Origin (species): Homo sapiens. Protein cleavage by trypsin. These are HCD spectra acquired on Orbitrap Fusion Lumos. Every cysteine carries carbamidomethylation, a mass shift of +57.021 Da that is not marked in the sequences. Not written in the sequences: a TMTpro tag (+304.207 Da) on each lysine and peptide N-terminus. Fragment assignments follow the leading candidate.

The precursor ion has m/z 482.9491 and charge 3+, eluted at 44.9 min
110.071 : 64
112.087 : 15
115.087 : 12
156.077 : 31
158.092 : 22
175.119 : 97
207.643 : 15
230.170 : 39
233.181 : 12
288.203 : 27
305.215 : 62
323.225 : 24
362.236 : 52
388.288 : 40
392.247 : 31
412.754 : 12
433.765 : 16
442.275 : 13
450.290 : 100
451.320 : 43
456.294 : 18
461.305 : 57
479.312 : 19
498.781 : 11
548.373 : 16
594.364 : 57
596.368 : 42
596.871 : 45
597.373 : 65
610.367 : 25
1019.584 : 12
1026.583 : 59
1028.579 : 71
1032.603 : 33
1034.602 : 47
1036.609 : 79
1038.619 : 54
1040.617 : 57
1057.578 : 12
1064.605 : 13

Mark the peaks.
m/z 175.119: y1 +R
m/z 288.203: y2 +L
m/z 392.247: b1 +S
m/z 461.305: b3²⁺ +PK
m/z 158.092: y1-NH3
m/z 479.312: y6-H3PO4²⁺
m/z 450.290: p-H3PO4³⁺
m/z 112.087: R-NH3 immonium
m/z 305.215: cleaved tag

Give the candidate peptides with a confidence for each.
SPKAS[+79.9663]LR (0.98)

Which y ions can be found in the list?
y1 and y2.

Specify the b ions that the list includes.
b1 and b3.

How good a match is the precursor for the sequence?
Calc. m/z 482.9490, error +0.1 ppm.

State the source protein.
Septin-9 (SEPTIN9, Q9UHD8), residues 85 to 91.